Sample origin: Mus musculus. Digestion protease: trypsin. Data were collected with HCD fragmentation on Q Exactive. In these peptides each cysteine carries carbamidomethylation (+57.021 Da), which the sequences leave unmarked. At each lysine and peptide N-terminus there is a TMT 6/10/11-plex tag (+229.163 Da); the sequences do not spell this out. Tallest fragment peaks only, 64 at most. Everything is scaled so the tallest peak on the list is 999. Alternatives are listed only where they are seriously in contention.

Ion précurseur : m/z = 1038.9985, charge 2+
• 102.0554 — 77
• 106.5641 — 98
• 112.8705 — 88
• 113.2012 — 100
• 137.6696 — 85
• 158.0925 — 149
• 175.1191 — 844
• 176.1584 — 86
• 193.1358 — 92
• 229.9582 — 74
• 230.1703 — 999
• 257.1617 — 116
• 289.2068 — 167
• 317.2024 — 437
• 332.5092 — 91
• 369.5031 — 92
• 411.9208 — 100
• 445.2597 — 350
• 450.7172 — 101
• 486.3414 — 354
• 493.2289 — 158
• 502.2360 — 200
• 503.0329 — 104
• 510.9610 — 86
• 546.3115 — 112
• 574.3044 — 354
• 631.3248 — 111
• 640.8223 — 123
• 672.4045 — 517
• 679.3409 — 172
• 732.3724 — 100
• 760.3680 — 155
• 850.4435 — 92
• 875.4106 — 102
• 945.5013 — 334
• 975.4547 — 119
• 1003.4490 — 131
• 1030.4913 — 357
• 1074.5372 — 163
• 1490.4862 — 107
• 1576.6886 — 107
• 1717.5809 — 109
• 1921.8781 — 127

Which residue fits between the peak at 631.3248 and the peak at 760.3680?
They sit 129.0432 apart, and that matches glutamate (E) (residue mass 129.0426).

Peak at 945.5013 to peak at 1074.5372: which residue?
The two peaks differ by 129.0359; this matches glutamate (E), residue mass 129.0426.

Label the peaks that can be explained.
y1	175.1191
y4	486.3414
y6	672.4045
y9	945.5013
y10	1074.5372
b1	317.2024
b2	445.2597
b3	574.3044
b4	631.3248
b5	760.3680
b7	1003.4490
y1-NH3	158.0925
y2-NH3	257.1617
a1	289.2068
a3	546.3115
a5	732.3724
a7	975.4547
p-NH3²⁺	1030.4913
E immonium	102.0554
whole tag	230.1703

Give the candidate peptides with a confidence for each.
SQEGENEEGSEGELVVR
Probability: 99%